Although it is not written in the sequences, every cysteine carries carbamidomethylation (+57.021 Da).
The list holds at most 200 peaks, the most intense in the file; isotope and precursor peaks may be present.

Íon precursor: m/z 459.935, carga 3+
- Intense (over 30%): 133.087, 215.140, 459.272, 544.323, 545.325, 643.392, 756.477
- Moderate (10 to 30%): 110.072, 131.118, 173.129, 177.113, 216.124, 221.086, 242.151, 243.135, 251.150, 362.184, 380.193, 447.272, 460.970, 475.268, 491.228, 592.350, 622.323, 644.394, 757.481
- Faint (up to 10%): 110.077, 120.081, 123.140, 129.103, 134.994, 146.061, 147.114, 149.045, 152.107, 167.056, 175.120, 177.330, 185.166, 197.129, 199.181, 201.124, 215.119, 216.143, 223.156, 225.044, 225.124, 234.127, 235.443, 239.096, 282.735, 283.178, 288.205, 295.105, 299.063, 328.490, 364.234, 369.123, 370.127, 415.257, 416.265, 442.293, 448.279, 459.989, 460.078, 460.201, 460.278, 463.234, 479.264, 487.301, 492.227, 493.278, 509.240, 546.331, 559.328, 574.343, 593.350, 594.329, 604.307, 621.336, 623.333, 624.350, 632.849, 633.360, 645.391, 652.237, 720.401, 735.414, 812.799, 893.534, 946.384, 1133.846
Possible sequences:
  LQ(+0.98)ELHIVGAQLR 99%
Modifications: deamidation on Q2
Elemental formula: C61H104N18O18
Theoretical neutral mass: 1376.7776 Da
Backbone bonds with an ion: 9 of 11
Protein: Leucine-rich repeat and immunoglobulin-like domain-containing nogo receptor-interacting protein 2 (LINGO2, Q7L985)
Precursor neutral mass: 1376.783 Da
Residues whose order the peaks leave open: L1-Q2, E3-L4
Fragment annotation: y1 = 175.120, y2 = 288.205, y3 = 416.265, y4 = 487.301, y5 = 544.323, y6 = 643.392, y7 = 756.477, y8 = 893.534, y8^2+ = 447.272, b2 = 243.135, b5 = 622.323, b6 = 735.414, y10-H2O^2+ = 559.328, y11-NH3^2+ = 624.350, b2-H2O = 225.124, b5-H2O = 604.307, a2 = 215.140, a5 = 594.329, int(LH-CO) = 223.156, int(QL) = 242.151, int(LH) = 251.150, int(ELH-H2O) = 362.184, int(LHI) = 364.234, int(ELH) = 380.193, int(ELHI) = 493.278, int(Q(+0.98)ELH) = 509.240, imm H = 110.072, a2 M+1 = 216.143, y5 M+1 = 545.325, y5 M+2 = 546.331, y6 M+1 = 644.394, y7 M+1 = 757.481

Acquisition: Sampled organism(s): Homo sapiens. Protease for the digest: trypsin. The fragmentation method was HCD.